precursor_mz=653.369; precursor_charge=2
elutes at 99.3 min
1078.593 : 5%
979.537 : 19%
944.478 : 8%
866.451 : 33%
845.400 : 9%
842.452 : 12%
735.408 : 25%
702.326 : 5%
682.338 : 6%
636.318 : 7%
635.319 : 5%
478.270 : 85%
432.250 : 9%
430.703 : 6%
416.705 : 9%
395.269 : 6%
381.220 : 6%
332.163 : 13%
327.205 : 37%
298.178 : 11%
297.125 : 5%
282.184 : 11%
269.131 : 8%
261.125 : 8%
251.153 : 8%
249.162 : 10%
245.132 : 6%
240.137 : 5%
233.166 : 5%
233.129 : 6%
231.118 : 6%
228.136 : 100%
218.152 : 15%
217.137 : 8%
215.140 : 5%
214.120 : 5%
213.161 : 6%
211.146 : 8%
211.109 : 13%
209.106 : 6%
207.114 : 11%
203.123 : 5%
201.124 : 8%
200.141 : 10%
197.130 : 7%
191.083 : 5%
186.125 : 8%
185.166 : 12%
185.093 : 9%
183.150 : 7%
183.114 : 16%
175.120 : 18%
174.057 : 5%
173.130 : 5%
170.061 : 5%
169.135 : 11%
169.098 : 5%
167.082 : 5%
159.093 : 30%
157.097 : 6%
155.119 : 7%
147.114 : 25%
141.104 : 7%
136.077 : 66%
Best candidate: LNVLMGSIPYAK (99%)
Modified residues: none; Molecular formula: C60H100N14O16S; Matched intensity: 63%; Source protein: Angiotensin-converting enzyme (A0A8R2LUS0); Species: Bombyx mori; Neutral mass: 1304.723 Da
Ions assigned: [(228.14, "b2"), (478.27, "y4"), (136.08, "immonium Y"), (327.21, "b3"), (866.45, "y8"), (735.41, "y7"), (147.11, "y1"), (979.54, "y9"), (218.15, "y2"), (332.16, "PYA internal"), (211.11, "b2-NH3"), (185.17, "VL-CO internal"), (298.18, "SIP internal"), (200.14, "a2"), (211.15, "IP internal"), (261.13, "PY internal"), (217.14, "LM-CO internal"), (201.12, "y2-NH3"), (186.13, "NV-CO internal"), (183.15, "IP-CO internal"), (233.13, "PY-CO internal"), (213.16, "VL internal"), (245.13, "LM internal"), (381.22, "y3"), (214.12, "NV internal")]

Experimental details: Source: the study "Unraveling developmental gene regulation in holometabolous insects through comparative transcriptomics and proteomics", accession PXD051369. The sample derives from Bombyx mori. Sample conditions: material: whole animal; time: egg, freshly laid (white); stage: egg. Digested with trypsin. The measurements used Orbitrap Exploris 480 as the mass spectrometer and HCD for fragmentation.